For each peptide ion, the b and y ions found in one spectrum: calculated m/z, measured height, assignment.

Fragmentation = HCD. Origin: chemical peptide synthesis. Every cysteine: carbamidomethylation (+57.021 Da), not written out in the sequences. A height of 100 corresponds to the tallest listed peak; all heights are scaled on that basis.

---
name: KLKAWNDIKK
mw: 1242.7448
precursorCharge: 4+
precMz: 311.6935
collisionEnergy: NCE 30
peaks:
  - [147.113, 46, "y1+"]
  - [194.650, 96, "y3++"]
  - [242.186, 21, "b2+"]
  - [275.208, 100, "y2+"]
  - [309.184, 4, "y5++"]
  - [334.863, 2, "y8+++"]
  - [372.557, 4, "y9+++"]
  - [388.292, 10, "y3+"]
  - [402.224, 6, "y6++"]
  - [428.737, 8, "b7++"]
  - [437.743, 10, "y7++"]
  - [501.790, 8, "y8++"]
  - [503.319, 10, "y4+"]
  - [617.362, 15, "y5+"]
  - [803.441, 6, "y6+"]
  - [874.478, 4, "y7+"]

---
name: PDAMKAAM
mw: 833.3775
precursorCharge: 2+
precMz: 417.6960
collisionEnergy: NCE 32
peaks:
  - [150.058, 100, "y1+"]
  - [213.087, 98, "b2+"]
  - [221.095, 28, "y2+"]
  - [284.124, 68, "b3+"]
  - [307.652, 9, "b6++"]
  - [343.171, 10, "b7++"]
  - [415.165, 18, "b4+"]
  - [420.228, 38, "y4+"]
  - [543.260, 8, "b5+"]
  - [551.268, 16, "y5+"]
  - [614.297, 15, "b6+"]
  - [622.305, 21, "y6+"]
  - [737.332, 33, "y7+"]

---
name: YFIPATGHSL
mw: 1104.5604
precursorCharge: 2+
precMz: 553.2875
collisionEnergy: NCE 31
peaks:
  - [110.071, 2, "imm H"]
  - [219.134, 1, "y2+"]
  - [311.139, 78, "b2+"]
  - [341.680, 23, "y7++"]
  - [356.193, 9, "y3+"]
  - [398.222, 3, "y8++"]
  - [413.214, 6, "y4+"]
  - [424.223, 1, "b3+"]
  - [514.262, 12, "y5+"]
  - [585.299, 8, "y6+"]
  - [682.352, 100, "y7+"]
  - [795.436, 14, "y8+"]
  - [942.504, 2, "y9+"]

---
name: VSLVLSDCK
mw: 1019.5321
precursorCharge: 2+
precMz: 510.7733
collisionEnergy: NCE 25
peaks:
  - [147.113, 1, "y1+"]
  - [187.108, 25, "b2+"]
  - [300.192, 23, "b3+"]
  - [307.143, 15, "y2+"]
  - [361.181, 1, "y6++"]
  - [399.260, 17, "b4+"]
  - [417.723, 10, "y7++"]
  - [422.170, 7, "y3+"]
  - [461.239, 2, "y8++"]
  - [509.202, 40, "y4+"]
  - [512.344, 4, "b5+"]
  - [622.286, 100, "y5+"]
  - [721.355, 60, "y6+"]
  - [834.439, 46, "y7+"]
  - [921.471, 36, "y8+"]

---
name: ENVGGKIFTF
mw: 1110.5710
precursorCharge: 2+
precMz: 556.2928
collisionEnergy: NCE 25
peaks:
  - [166.086, 48, "y1+"]
  - [244.093, 47, "b2+"]
  - [267.134, 44, "y2+"]
  - [343.161, 13, "b3+"]
  - [414.202, 7, "y3+"]
  - [434.750, 7, "y8++"]
  - [473.753, 3, "b9++"]
  - [491.771, 2, "y9++"]
  - [527.286, 2, "y4+"]
  - [585.299, 1, "b6+"]
  - [655.381, 4, "y5+"]
  - [698.383, 5, "b7+"]
  - [712.403, 20, "y6+"]
  - [769.424, 100, "y7+"]
  - [845.452, 11, "b8+"]
  - [868.493, 32, "y8+"]
  - [946.499, 10, "b9+"]
  - [982.536, 1, "y9+"]

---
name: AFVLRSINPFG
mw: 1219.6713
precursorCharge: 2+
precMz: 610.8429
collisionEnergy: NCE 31
peaks:
  - [219.113, 18, "b2+"]
  - [223.108, 7, "y2+"]
  - [318.181, 6, "b3+"]
  - [320.160, 42, "y3+"]
  - [434.203, 6, "y4+"]
  - [451.266, 13, "b8++"]
  - [499.793, 10, "b9++"]
  - [587.366, 4, "b5+"]
  - [674.398, 3, "b6+"]
  - [787.482, 13, "b7+"]
  - [790.421, 5, "y7+"]
  - [901.525, 100, "b8+"]
  - [903.505, 10, "y8+"]
  - [1002.573, 11, "y9+"]